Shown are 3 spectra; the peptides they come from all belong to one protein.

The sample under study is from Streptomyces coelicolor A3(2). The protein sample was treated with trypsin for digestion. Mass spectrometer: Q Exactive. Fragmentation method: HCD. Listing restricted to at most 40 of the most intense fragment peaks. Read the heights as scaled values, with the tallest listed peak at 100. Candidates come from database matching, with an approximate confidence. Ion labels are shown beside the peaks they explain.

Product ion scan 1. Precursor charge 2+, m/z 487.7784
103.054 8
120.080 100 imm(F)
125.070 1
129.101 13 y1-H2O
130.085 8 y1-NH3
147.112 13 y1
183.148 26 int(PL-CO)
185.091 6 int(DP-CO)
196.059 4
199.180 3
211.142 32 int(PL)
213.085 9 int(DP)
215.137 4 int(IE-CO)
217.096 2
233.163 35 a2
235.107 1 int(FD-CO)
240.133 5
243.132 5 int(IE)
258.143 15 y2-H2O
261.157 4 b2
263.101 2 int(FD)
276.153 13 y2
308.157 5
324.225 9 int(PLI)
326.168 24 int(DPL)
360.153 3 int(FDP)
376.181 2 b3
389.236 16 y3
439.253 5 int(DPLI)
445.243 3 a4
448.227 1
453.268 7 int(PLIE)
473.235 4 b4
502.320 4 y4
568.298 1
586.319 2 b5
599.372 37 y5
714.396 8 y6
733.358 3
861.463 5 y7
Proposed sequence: LFDPLIEK
Conf.: confident

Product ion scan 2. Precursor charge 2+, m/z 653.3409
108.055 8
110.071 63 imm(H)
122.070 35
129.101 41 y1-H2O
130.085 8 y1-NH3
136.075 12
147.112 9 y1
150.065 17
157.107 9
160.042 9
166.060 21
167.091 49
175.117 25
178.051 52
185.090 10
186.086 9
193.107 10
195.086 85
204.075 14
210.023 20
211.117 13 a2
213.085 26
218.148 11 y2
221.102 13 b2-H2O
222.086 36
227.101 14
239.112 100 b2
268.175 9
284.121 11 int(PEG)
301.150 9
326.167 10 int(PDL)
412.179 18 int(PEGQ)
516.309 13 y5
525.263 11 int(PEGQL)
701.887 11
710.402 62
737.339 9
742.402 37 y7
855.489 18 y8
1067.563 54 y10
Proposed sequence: THPDLPEGQLAK
Conf.: confident

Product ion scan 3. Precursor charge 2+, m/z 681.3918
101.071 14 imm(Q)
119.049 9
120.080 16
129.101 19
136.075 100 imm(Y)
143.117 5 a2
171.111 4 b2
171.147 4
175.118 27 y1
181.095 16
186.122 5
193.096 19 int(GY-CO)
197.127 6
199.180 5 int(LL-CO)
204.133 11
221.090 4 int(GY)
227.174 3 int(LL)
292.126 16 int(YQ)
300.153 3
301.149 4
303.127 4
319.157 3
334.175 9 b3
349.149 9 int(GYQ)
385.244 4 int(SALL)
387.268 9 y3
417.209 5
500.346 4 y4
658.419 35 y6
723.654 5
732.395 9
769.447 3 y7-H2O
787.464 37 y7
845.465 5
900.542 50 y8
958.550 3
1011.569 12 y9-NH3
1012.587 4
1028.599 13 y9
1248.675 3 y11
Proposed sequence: LGYQLESALLVR
Conf.: confident

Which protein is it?
Ribonuclease 3 (rnc, Q9ZBQ7).

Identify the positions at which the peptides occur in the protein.
LGYQLESALLVR (38-49), THPDLPEGQLAK (88-99), LFDPLIEK (168-175).

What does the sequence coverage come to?
Covered residues: 32/276 (12%).